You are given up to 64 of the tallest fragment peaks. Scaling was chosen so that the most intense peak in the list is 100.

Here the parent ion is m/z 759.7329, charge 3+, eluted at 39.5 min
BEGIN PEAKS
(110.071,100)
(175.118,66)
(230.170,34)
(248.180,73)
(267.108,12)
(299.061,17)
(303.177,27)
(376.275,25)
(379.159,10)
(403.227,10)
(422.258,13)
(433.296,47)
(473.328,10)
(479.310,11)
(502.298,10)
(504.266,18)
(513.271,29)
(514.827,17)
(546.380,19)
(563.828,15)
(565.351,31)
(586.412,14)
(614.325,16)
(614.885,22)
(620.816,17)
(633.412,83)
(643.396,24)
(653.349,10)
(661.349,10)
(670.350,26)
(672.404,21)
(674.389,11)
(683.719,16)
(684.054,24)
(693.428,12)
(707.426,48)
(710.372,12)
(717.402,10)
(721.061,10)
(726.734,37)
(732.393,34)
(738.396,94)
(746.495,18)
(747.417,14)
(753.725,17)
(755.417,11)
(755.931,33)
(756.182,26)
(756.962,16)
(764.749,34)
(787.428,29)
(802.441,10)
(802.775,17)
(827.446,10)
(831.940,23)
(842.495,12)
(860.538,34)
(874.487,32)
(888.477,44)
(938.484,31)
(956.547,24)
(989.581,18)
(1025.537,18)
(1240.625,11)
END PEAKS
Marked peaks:
* 175.118 = y(1)
* 403.227 = y(3)
* 502.298 = y(4)
* 672.404 = y(6)
* 787.428 = y(7)
* 888.477 = y(8)
* 1025.537 = y(9)
* 513.271 = y(9) 2+
* 1240.625 = y(12)
* 620.816 = y(12) 2+
* 670.350 = y(13) 2+
* 653.349 = b(3)
* 710.372 = b(4)
* 938.484 = b(6)
* 504.266 = y(9)-H2O 2+
* 661.349 = y(13)-H2O 2+
* 874.487 = b(6)-CH4SO
* 738.396 = precursor-CH4SO 3+
* 753.725 = precursor-H2O 3+
* 110.071 = imm(H)
* 230.170 = intact tag
Possible sequences:
- [TMT6plex]-M[Oxidation]YLGIDVGGTHTDAVVLDR (very strong, 99%)
Elemental formula: C96[13C]4H162N25[15N]O32S
Monoisotopic mass: 2276.1674 Da
Organism: Oceanidesulfovibrio marinus
Precursor neutral mass: 2276.177 Da
Order not fixed by the main ion series: M1-L3, I5-D6, G8-T10, A14-V15, L17-D18

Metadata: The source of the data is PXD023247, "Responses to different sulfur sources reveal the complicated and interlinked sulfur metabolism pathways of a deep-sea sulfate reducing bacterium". Origin (species): Oceanidesulfovibrio marinus. The sample: run type: fraction series; strain: CS1; material: cells. Protein cleavage by trypsin. The mass spectrometer used was Q Exactive Plus, with HCD as the fragmentation method.